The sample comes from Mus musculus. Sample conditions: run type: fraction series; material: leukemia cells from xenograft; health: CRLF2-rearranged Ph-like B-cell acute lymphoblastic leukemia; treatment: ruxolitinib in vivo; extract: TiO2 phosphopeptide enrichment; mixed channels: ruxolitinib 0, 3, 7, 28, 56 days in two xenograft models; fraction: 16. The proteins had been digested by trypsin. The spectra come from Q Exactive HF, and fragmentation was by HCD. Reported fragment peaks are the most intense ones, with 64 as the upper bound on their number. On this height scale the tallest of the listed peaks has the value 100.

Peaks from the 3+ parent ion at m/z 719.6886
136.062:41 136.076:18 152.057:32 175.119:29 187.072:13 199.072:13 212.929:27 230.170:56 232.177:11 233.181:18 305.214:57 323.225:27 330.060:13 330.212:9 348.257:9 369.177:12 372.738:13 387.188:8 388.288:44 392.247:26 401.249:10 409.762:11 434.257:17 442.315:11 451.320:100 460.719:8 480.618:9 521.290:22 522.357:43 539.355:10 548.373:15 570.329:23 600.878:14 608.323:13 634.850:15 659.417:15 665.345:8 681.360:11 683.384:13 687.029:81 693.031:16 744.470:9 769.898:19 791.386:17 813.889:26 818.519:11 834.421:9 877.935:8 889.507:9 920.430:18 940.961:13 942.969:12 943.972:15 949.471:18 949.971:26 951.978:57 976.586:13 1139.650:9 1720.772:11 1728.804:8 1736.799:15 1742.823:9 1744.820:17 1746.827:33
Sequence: [TMTpro]-SESGGS[Phospho]EYGTGPGRK[TMTpro] [99%]
Elemental formula: C75[13C]14H144N21[15N]4O34P | Calculated monoisotopic mass: 2156.0396 Da | Precursor error: +2.0 ppm | Explained intensity: 38% | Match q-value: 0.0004 | From protein: Chromodomain helicase DNA binding protein 3 (Chd3, B1AR17) | Residues: 140-154 | Species: Mus musculus | Observed mass: 2156.044 Da | Order not fixed by the main ion series: G5-S6, G9-T10, G11-R14
Interpreted peaks: y1 = 451.320 | precursor-H3PO4+++ = 687.029 | intact tag = 305.214 | b1 = 392.247 | y8++ = 570.329 | b2 = 521.290 | y13-H3PO4++ = 769.898 | immonium Y = 136.076 | b7-H3PO4 = 920.430 | b6-H3PO4 = 791.386 | y9++ = 634.850 | b3 = 608.323 | y4-NH3++ = 372.738 | y7 = 976.586 | y5 = 818.519 | y5++ = 409.762 | y5-NH3++ = 401.249 | y14-H3PO4++ = 834.421 | y4-NH3 = 744.470 | y8 = 1139.650 | b4 = 665.345